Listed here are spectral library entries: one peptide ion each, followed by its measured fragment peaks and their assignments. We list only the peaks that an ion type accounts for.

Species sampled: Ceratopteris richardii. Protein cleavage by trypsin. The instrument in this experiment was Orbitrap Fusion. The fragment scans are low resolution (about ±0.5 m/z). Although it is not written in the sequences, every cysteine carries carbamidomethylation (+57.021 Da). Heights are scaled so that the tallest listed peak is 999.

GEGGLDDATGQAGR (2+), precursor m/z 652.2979
> 643.39|999 = prec-H2O++
> 890.42|695 = y9+
> 589.24|494 = y6+
> 559.53|284 = y12++
> 891.48|277 = y9+ M+1
> 531.02|277 = y11++
> 775.47|236 = y8+
> 488.24|224 = y5+
> 303.16|201 = y3+
> 1001.42|197 = b11+
> 414.04|175 = b5+
> 529.21|157 = b6+
> 697.35|140 = b8-H2O+
> 1002.27|121 = b11+ M+1
How sure: near certain

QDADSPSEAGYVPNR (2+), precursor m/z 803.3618
> 794.67|999 = prec-H2O++
> 386.25|461 = y3+
> 1220.58|259 = b12+
> 485.25|184 = y4+
> 1089.51|168 = y10+
> 1176.63|155 = y11+
> 705.41|134 = y6+
> 776.40|121 = y7+
> 1177.71|117 = y11+ M+1
> 1203.58|105 = b12-NH3+
> 387.31|85 = y3+ M+1
> 1121.53|77 = b11+
> 412.14|72 = b4-H2O+
> 901.53|58 = b9+
> 681.83|56 = y13++
> 402.10|56 = a4+
How sure: near certain